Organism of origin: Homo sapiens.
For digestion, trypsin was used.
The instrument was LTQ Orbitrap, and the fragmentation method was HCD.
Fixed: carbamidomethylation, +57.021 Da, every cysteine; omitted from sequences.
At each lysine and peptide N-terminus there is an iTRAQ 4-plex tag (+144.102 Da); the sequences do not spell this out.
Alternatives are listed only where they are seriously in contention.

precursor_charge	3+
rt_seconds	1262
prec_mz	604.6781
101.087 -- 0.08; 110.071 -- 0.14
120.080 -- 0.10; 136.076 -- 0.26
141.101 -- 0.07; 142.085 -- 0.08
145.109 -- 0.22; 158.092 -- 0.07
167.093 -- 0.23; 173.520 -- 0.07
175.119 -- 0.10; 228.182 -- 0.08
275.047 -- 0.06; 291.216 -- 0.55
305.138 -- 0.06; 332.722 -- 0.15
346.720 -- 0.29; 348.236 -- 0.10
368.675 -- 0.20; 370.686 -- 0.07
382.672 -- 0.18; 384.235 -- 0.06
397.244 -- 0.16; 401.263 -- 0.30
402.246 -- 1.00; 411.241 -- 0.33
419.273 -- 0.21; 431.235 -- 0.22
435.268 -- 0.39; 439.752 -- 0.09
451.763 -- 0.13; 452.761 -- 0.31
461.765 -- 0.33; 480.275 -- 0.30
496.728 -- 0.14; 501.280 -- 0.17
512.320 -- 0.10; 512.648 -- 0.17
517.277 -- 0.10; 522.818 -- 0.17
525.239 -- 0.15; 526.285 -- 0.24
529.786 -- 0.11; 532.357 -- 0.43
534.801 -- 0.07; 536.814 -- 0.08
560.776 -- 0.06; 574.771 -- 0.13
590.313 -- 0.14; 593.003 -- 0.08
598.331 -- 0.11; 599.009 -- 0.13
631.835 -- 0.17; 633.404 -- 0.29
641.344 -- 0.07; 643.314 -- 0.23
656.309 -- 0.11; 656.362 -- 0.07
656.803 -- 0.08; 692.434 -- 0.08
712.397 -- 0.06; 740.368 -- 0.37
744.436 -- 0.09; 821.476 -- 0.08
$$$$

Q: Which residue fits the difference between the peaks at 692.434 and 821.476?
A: Between the peaks lies a gap of 129.042, matching glutamate (E), for which the residue mass is 129.043.

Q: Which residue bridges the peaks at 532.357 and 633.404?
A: Gap of 101.047 observed, consistent with residue mass 101.048 for threonine (T).

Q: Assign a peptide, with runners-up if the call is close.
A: {"KFQETEQTIQK": "very strong"}

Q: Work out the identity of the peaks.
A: imm F at 120.08, tag ion at 145.11, y1+ at 291.22, b3++ at 346.72, y2-H2O+ at 401.26, y2-NH3+ at 402.25, b4++ at 411.24, y2+ at 419.27, b5-H2O++ at 452.76, b5++ at 461.77, b6-H2O++ at 517.28, b6++ at 526.29, y3+ at 532.36, b7++ at 590.31, parent-NH3+++ at 599.01, b8-H2O++ at 631.84, y4+ at 633.40, b3+ at 692.43, y5-NH3+ at 744.44, b4+ at 821.48

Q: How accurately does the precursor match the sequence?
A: By calculation the m/z is 604.6791, which means an error of -1.6 ppm.

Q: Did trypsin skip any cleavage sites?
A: 1, on the C-terminal side of K1.